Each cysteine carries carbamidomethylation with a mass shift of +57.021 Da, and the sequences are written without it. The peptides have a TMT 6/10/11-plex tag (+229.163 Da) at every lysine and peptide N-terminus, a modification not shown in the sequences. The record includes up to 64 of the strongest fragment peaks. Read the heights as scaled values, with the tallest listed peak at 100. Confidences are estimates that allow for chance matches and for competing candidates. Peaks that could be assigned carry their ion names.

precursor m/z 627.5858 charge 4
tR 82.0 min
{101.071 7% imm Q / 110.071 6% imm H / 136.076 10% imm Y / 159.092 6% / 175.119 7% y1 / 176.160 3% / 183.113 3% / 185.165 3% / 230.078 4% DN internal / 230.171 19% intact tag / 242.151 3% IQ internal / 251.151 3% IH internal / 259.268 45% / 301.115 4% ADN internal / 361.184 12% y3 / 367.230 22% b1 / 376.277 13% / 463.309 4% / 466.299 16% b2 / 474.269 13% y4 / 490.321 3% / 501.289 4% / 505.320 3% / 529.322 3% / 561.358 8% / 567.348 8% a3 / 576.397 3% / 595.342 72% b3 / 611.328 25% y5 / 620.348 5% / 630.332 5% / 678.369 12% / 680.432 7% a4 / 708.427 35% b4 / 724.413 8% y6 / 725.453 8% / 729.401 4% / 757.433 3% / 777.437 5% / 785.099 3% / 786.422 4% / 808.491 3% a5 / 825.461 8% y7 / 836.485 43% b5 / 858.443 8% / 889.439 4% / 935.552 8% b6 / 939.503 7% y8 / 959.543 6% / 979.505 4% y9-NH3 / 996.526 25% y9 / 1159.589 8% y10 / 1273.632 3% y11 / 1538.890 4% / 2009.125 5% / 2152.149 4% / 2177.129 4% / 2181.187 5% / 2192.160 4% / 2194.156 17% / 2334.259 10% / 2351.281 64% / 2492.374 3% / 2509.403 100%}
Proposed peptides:
  HVEIQVLADNYGNTIHLGER (secure)
Formula: C107[13C]4H176N31[15N]O34 | Precursor error: +0.4 ppm | Cleavages seen: 16 of 19 | Source protein: Biotin carboxylase 1 (accC1, P49787) | Species: Bacillus subtilis

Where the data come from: Taxon: Bacillus subtilis PY79. Recorded for this sample: strain: PY79; material: mature spores; extract: high pH reversed-phase peptide fraction; fraction: 3. The digest was prepared with trypsin. MS used: Orbitrap Fusion.